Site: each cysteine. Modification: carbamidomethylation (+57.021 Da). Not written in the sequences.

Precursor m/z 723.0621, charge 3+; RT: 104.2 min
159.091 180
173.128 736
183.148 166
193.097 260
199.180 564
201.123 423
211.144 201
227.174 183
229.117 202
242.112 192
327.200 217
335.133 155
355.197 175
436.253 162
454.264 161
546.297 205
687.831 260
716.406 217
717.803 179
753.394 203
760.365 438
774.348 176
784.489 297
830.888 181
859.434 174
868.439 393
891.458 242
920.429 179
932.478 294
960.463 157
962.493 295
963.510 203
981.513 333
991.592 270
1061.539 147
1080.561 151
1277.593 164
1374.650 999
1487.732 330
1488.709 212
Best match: IISGPLVLPTTDEDGLHYVK (90%)
Calculated mass: 2166.1572 Da
Precursor error: +3.3 ppm
Cleavages seen: 6 of 19
Protein: EXOG (MEDL_36717, A0A8S3SSQ1)
Protein positions: 176-195
Protein's organism: Mytilus edulis
Measured neutral mass: 2166.164 Da
Fragment assignments:
199.180	a2
227.174	b2
242.112	int SGP
355.197	int ISGP
546.297	y4
687.831	y12²⁺
716.406	y6
962.493	y18-NH3²⁺
1277.593	y11
1374.650	y12
1487.732	y13

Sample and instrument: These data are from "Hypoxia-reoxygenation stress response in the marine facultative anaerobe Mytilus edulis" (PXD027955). Derived from Mytilus edulis. Recorded for this sample: material: digestive gland mitochondria; extract: phosphoprotein enrichment; treatment: hypoxia-reoxygenation (10 min anoxia, 15 min reoxygenation). Peptides were generated by digestion with trypsin. Measured on Q Exactive.